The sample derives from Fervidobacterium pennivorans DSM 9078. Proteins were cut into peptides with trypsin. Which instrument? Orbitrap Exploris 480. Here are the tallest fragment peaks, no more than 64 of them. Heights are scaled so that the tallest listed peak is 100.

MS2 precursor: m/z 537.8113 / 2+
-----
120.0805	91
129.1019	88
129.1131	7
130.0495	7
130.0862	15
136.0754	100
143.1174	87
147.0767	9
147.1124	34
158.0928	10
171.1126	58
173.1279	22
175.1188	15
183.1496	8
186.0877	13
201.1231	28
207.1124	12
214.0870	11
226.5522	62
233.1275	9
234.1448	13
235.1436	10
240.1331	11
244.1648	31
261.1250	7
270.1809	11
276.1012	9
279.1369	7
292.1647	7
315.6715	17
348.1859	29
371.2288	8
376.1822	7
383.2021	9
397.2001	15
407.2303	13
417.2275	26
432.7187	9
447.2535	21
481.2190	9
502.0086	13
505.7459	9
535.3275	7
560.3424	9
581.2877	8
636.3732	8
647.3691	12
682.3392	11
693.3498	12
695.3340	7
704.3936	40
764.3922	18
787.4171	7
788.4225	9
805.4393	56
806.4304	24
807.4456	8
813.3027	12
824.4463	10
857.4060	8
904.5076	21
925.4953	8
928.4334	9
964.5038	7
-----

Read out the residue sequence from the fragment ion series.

Since the precursor at m/z 537.8113 has charge 2+, its neutral mass is 1073.608 Da.

y fragments, read from the C-terminus, starting with one water and one proton (19.018):
y1 147.1124: +128.0946 = K
y2 234.1448: +87.0324 = S
y3 348.1859: +114.0411 = N
y4 447.2535: +99.0676 = V
y5 560.3424: +113.0889 = L/I
y6 647.3691: +87.0267 = S
y7 704.3936: +57.0245 = G
y8 805.4393: +101.0457 = T
y9 904.5076: +99.0683 = V
From the last y ion to the whole peptide (MH+): 170.11 = possibly A + V, or G + L/I

b series from the N-terminal end, starting value H+ (1.007):
b2 171.1126: +170.1053 = possibly A + V, or G + L/I
b3 270.1809: +99.0683 = V
b4 371.2288: +101.0479 = T

These steps get as far as [170.1053]VTGSLVNSK, leaving the gaps open. L is written for L/I.

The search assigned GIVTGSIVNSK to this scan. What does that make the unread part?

- GI: calculated 170.106, observed 170.1053
Peptide mass: 1073.608 Da (calculated).

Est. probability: 99%
Ions assigned:
y1-18: 129.1019
y1-17: 130.0862
a2: 143.1174
y1: 147.1124
b2: 171.1126
y2: 234.1448
b3: 270.1809
y6-17^2: 315.6715
y3: 348.1859
b4: 371.2288
y4: 447.2535
y5: 560.3424
y6: 647.3691
y7: 704.3936
y8-17: 788.4225
y8: 805.4393
b9-17: 824.4463
y9: 904.5076